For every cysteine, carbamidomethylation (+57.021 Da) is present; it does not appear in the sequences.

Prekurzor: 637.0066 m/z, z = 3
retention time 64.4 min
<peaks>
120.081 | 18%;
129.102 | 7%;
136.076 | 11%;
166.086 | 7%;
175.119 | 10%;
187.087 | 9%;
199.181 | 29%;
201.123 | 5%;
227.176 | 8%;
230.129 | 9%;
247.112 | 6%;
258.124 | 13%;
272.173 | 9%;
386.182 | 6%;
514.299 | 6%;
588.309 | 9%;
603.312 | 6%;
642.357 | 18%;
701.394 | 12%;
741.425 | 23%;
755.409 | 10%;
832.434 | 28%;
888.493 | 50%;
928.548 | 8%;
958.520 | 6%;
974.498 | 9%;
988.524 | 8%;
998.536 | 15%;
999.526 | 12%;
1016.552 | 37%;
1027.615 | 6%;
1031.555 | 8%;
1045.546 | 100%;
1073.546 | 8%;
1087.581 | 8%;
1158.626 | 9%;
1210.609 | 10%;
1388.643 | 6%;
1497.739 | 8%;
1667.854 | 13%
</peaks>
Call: GALGLVSTHDLELGELER - high, 90%
Mods: none
Elemental formula: C82H137N23O29
Intensity explained: 12%
Bonds covered: 7 of 17
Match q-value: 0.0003
Precursor neutral mass: 1907.998 Da
Interpreted peaks: {"1667.854": "y15", "1210.609": "y10", "175.119": "y1", "588.309": "b12-H2O^2", "1073.546": "y9", "1497.739": "y13", "603.312": "y5", "958.520": "y8"}
Probable second peptide in the scan: AWQFVQELPR, charge 2, m/z 637.34; its peaks: b2 258.124, y2 272.173, b3 386.182, y4 514.299, y5 642.357, y6 741.425, y7 888.493, y8 1016.552

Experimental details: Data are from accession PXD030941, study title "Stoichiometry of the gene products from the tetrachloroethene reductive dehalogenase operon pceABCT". Digestion enzyme: trypsin. The measurements were made on Orbitrap Exploris 480.